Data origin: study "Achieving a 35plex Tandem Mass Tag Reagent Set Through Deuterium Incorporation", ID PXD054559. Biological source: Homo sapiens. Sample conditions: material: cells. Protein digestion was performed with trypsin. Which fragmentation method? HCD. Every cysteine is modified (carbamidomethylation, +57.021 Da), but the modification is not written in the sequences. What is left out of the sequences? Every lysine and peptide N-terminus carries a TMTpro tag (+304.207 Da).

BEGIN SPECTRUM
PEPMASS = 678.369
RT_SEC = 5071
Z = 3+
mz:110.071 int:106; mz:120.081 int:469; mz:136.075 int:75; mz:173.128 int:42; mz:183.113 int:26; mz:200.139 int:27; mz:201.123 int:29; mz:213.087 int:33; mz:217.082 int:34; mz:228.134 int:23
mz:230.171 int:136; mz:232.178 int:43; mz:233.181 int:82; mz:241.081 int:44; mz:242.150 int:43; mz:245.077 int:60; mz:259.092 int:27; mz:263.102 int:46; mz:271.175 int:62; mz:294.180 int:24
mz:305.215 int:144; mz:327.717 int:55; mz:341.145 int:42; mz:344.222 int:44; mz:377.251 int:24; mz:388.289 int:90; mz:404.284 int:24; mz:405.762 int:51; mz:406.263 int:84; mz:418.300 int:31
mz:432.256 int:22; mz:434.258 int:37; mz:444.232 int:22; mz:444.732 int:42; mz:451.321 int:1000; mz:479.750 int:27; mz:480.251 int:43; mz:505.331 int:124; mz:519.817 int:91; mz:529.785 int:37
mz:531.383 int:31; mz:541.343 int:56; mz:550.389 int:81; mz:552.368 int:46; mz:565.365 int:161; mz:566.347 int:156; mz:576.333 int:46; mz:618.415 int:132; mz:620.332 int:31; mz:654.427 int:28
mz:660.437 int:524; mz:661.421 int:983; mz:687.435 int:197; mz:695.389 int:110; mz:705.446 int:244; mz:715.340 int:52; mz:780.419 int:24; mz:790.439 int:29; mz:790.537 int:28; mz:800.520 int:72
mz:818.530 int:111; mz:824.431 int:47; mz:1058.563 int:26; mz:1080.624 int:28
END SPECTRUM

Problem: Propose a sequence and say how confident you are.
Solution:
#1 TVLSLFDEEEDK | 99%

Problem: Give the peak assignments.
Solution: 451.321 y1 +K, 566.347 y2 +D, 695.389 y3 +E, 824.431 y4 +E, 406.263 b1 +T, 505.331 b2 +V, 618.415 b3 +L, 705.446 b4 +S, 818.530 b5 +L, 1080.624 b7 +FD, 687.435 b4-H2O, 800.520 b5-H2O, 790.537 a5, 173.128 int(LS-CO), 183.113 int(LS-H2O), 201.123 int(LS), 217.082 int(DE-CO), 241.081 int(EE-H2O), 245.077 int(DE), 259.092 int(EE), 263.102 int(FD), 120.081 Imm-F, 305.215 intact tag